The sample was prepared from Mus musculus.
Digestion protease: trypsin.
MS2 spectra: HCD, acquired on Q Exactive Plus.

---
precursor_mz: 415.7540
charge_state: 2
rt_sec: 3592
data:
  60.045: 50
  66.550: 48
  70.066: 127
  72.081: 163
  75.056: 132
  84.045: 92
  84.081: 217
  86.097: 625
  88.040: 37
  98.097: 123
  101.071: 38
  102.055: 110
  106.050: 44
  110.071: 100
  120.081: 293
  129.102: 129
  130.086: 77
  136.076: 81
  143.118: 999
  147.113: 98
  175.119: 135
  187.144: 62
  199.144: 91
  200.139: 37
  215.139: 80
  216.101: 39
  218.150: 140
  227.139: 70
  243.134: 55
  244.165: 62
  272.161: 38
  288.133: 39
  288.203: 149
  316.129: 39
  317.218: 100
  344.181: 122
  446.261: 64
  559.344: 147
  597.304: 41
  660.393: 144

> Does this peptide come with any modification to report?
Yes. Modification list: carbamidomethylation on the N-terminus.

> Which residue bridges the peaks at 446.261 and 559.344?
Observed difference: 113.083. Matching residue: leucine or isoleucine (L/I). Residue mass: 113.084.

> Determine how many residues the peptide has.
Residue count: 7.

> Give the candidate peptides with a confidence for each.
[+57.0215]-ITLEVAK
Est. probability: 85%

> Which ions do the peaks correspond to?
a1 (143.118), imm. L/I (86.097), imm. K-NH3 (84.081), imm. V (72.081), y5 (559.344), y6 (660.393), y2 (218.150), y1-H2O (129.102), internal-TLE (344.181), imm. E (102.055), y3 (317.218), y1 (147.113), imm. E-H2O (84.045), internal-TL (215.139), y1-NH3 (130.086), y4 (446.261), internal-TL-CO (187.144), a2 (244.165), internal-LE (243.134), b2 (272.161), y2-H2O (200.139)

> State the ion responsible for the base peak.
You are looking at a1 at m/z 143.118, which corresponds to the first residue (I), charge 1+, minus CO.

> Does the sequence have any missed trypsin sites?
Count: 0.

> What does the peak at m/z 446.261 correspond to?
The ion y4 gives the peak at m/z 446.261; it corresponds to the last 4 residues (EVAK), charge 1+.

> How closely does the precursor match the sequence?
The calculated m/z comes out at 415.7527, for an error of +3.0 ppm.